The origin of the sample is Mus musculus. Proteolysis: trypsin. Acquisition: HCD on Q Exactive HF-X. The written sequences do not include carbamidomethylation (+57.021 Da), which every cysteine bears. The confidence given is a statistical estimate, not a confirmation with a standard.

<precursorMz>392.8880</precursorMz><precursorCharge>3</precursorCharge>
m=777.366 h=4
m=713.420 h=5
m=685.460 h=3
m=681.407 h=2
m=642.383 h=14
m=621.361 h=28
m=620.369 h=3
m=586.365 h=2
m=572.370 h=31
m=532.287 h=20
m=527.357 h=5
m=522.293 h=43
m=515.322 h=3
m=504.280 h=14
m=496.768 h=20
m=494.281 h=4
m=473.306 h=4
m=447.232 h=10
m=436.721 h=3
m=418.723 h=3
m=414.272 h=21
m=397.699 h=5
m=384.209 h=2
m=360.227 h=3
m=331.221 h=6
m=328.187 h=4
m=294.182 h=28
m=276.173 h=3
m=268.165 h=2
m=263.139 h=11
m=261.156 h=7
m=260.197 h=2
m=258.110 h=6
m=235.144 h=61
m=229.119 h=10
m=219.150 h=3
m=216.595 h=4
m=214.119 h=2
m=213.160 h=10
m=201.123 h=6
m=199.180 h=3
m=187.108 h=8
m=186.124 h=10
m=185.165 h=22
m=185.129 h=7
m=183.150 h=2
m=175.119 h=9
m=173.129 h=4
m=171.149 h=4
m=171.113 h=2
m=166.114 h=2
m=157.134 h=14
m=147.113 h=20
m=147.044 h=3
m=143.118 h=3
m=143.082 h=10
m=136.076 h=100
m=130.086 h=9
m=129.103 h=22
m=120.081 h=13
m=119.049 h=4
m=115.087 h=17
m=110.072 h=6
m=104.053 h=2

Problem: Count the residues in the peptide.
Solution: Residues: 10.

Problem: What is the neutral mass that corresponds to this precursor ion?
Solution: Computed: 1175.642 Da. Method: (m/z − 1.00728) × 3.

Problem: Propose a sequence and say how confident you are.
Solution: LAVVSNFDRR
Estimated probability: 0.99
Runners-up: none in contention

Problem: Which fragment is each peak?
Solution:
ion	m/z
F immonium	120.08
a2	157.13
y2^2	166.11
y1	175.12
b2	185.13
y2	331.22
y6^2	397.70
y7^2	447.23
y8^2	496.77
y9^2	532.29
y6-17	777.37
Looks chimeric with: AADIPGLK (2+), giving b2 143.08, y1 147.11, b3 258.11, y2 260.20, y4 414.27, y5 527.36, y6 642.38, y7 713.42